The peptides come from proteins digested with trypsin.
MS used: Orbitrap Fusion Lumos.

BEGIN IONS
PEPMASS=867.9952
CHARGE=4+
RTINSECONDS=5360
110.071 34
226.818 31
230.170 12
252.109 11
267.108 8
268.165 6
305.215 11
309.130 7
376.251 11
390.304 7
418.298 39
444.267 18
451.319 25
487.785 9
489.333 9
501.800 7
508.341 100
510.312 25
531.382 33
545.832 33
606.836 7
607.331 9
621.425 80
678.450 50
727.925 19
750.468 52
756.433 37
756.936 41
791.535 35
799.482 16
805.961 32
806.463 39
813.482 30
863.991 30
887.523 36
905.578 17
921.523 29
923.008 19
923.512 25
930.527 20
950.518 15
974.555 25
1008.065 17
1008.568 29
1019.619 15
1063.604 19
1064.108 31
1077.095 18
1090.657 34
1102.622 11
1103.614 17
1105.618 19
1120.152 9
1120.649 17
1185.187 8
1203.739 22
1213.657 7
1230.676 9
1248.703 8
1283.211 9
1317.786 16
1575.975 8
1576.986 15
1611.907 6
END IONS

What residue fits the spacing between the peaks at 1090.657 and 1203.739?
Taking the difference yields 113.082, in agreement with leucine or isoleucine (L/I), residue mass 113.084.

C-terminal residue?
Lysine (K)

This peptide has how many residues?
26 amino acid residues.

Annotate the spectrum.
451.32 (y1 +K[+304.2071]) | 508.34 (y2 +G) | 621.43 (y3 +L) | 750.47 (y4 +E) | 887.52 (y5 +H) | 444.27 (y5^2) | 974.56 (y6 +S) | 487.79 (y6^2) | 1102.62 (y7 +Q) | 1230.68 (y8 +Q) | 805.96 (y12^2) | 923.01 (y14^2 +FS) | 1008.07 (y16^2 +GI) | 418.30 (b1 +[+304.2071]-I) | 531.38 (b2 +L) | 678.45 (b3 +F) | 791.54 (b4 +L) | 905.58 (b5 +N) | 1019.62 (b6 +N) | 1090.66 (b7 +A) | 1203.74 (b8 +I) | 1317.79 (b9 +N) | 727.93 (b10^2 +H) | 756.43 (b11^2 +G) | 1063.60 (b17^2) | 1120.15 (b18^2 +I) | 1213.66 (y8-NH3) | 606.84 (y8-H2O^2) | 607.33 (y8-NH3^2) | 921.52 (b14-NH3^2) | 1283.21 (b21-NH3^2) | 390.30 (a1) | 252.11 (internal NH) | 267.11 (internal HE) | 268.17 (internal PLG) | 309.13 (internal NHG) | 110.07 (H immonium) | 305.22 (cleaved tag) | 756.94 (b11^2 13C) | 806.46 (y12^2 13C) | 923.51 (y14^2 13C) | 1008.57 (y16^2 13C) | 1064.11 (b17^2 13C) | 1120.65 (b18^2 13C)

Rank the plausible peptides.
[+304.2071]-ILFLNNAINHGIFSPLGIQQSHELGK[+304.2071]
Posterior probability: 0.99

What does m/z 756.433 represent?
m/z 756.433: b11^2, the first 11 residues (ILFLNNAINHG), charge 2+.

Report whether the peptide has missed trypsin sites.
The peptide contains none.

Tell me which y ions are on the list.
y1, y2, y3, y4, y5, y6, y7, y8, y12, y14 and y16.